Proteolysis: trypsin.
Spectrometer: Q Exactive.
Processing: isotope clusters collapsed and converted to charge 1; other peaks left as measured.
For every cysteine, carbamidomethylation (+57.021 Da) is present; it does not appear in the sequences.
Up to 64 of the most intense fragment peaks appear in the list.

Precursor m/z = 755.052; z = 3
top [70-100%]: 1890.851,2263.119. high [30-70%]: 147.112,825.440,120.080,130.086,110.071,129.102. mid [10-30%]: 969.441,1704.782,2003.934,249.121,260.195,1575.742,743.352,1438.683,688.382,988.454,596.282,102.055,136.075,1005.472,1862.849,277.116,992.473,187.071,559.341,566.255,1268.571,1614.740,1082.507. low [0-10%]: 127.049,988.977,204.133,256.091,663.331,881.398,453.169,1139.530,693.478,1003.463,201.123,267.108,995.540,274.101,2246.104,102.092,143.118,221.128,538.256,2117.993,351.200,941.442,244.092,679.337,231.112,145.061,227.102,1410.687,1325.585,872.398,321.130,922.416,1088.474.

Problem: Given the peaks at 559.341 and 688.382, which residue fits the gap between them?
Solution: The gap amounts to 129.041; the matching residue is glutamate (E) at residue mass 129.043.

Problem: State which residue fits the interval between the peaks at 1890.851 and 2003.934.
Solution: The interval measures 113.083 and matches leucine or isoleucine (L/I), residue mass 113.084.

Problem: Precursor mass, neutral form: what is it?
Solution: In daltons, 2262.134, from (m/z − 1.00728) × 3.

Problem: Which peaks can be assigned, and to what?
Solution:
* 147.112 = y1+
* 260.195 = y2+
* 559.341 = y5+
* 688.382 = y6+
* 825.440 = y7+
* 995.540 = y9+
* 277.116 = b2+
* 596.282 = b4+
* 743.352 = b5+
* 969.441 = b7+
* 1082.507 = b8+
* 1139.530 = b9+
* 1268.571 = b10+
* 1325.585 = b11+
* 1438.683 = b12+
* 1575.742 = b13+
* 1704.782 = b14+
* 881.398 = b15++
* 1890.851 = b16+
* 2003.934 = b17+
* 129.102 = y1-H2O+
* 130.086 = y1-NH3+
* 872.398 = b15-H2O++
* 249.121 = a2+
* 941.442 = a7+
* 1410.687 = a12+
* 1862.849 = a16+
* 2263.119 = precursor+
* 187.071 = GE internal
* 227.102 = PE internal
* 244.092 = GEG internal
* 267.108 = HE internal
* 453.169 = HEGE internal
* 102.055 = immonium E
* 110.071 = immonium H
* 120.080 = immonium F
* 136.075 = immonium Y

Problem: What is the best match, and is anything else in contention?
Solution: FEYRFPELGEGLHEGEIIK
Assignment confidence: 0.99